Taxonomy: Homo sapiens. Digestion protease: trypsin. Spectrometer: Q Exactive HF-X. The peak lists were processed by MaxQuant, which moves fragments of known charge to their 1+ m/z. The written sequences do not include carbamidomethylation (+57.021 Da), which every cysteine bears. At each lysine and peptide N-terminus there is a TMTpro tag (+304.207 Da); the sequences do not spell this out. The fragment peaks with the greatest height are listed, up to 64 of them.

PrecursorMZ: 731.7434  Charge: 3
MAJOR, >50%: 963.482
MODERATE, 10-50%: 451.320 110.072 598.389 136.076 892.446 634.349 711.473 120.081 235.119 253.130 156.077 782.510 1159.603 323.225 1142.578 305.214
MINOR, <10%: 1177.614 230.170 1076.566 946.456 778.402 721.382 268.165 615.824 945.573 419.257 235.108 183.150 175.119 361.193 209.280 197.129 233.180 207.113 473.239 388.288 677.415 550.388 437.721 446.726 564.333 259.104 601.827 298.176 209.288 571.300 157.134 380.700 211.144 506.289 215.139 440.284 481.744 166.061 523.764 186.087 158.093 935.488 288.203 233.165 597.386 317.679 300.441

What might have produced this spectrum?
NSQSGNALTAYALFK
Probability: 99%

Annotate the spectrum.
b7 (963.482) | y1 (451.320) | y2 (598.389) | imm Y (136.076) | b6 (892.446) | b3 (634.349) | y3 (711.473) | imm F (120.081) | y4 (782.510) | b9-H2O (1159.603) | intact tag (305.214) | b9 (1177.614) | b8 (1076.566) | b7-NH3 (946.456) | b5 (778.402) | b4 (721.382) | y5 (945.573) | b1 (419.257) | int. AY (235.108) | int. LT-H2O (197.129) | int. AY-CO (207.113) | int. SGN (259.104) | b2 (506.289) | int. LT (215.139) | int. NA (186.087) | int. NA-CO (158.093) | a7 (935.488)

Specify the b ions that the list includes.
b1, b2, b3, b4, b5, b6, b7, b8 and b9.

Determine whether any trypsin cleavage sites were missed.
No missed sites.

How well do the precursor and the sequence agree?
-0.1 ppm, based on a calculated m/z of 731.7435.

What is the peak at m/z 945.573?
The ion y5 accounts for m/z 945.573: the last 5 residues (YALFK), charge 1+.